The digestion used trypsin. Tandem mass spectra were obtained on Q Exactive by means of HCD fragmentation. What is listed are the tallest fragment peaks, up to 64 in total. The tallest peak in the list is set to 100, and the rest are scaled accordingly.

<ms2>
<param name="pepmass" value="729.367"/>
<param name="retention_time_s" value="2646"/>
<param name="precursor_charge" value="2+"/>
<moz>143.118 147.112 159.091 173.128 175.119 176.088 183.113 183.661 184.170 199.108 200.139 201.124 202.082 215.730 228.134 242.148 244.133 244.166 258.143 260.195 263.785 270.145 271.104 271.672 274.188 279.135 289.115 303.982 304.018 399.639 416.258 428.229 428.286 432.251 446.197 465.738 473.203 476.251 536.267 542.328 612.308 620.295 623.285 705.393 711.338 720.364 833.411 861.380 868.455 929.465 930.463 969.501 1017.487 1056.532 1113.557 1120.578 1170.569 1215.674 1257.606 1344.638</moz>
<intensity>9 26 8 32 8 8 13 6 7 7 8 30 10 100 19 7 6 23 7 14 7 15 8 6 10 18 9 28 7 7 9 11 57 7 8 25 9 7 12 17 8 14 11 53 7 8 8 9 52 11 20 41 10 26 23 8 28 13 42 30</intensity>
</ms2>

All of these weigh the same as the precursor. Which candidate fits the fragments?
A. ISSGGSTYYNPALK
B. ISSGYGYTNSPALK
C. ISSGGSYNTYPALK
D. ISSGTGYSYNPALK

A, which is ISSGGSTYYNPALK. Ion matches (b and y): 13 for A, 8 for B, 10 for C and 10 for D.

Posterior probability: 99%
Fragment assignments:
mz,ion
428.286,y(4)+
705.393,y(6)+
868.455,y(7)+
1257.606,y(12)+
969.501,y(8)+
173.128,a(2)+
201.124,b(2)+
1344.638,y(13)+
1170.569,y(11)+
1056.532,y(9)+
147.112,y(1)+
1113.557,y(10)+
542.328,y(5)+
270.145,b(3)-H2O+
260.195,y(2)+
183.113,b(2)-H2O+
202.082,internal-SGG
289.115,internal-SSGG
720.364,parent-H2O++
476.251,y(8)-H2O++